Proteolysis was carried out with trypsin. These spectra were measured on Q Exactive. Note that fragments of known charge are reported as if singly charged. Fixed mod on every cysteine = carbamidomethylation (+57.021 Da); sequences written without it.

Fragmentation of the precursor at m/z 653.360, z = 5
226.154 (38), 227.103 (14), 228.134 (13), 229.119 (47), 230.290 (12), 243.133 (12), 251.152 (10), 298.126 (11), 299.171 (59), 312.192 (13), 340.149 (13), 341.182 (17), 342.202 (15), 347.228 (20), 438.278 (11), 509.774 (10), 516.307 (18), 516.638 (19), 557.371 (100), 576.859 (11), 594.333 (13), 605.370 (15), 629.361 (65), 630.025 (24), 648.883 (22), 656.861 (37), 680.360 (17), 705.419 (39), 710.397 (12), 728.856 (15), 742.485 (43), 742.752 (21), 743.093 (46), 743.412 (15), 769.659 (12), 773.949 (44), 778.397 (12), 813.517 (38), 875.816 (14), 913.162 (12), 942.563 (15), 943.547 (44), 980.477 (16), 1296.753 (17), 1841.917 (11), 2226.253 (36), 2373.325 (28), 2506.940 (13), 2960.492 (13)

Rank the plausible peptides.
GIQVEIYSFPKDPEIHLSGPLEAGKPITVK
Confidence in the match: very strong

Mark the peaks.
* 347.23 = y3
* 557.37 = y5
* 742.49 = y7
* 813.52 = y8
* 942.56 = y9
* 576.86 = y11^2
* 605.37 = y12^2
* 1296.75 = y13
* 648.88 = y13^2
* 705.42 = y14^2
* 773.95 = y15^2
* 516.31 = y15^3
* 943.55 = y18^2
* 629.36 = y18^3
* 710.40 = y20^3
* 2226.25 = y21
* 742.75 = y21^3
* 2373.33 = y22
* 299.17 = b3
* 680.36 = b12-H2O^2
* 226.15 = internal PK
* 227.10 = internal PE
* 228.13 = internal QV
* 229.12 = internal VE
* 243.13 = internal EI
* 251.15 = internal IH
* 312.19 = internal PIT
* 341.18 = internal PKD
* 342.20 = internal VEI
* 516.64 = y15^3 13C
* 743.09 = y21^3 13C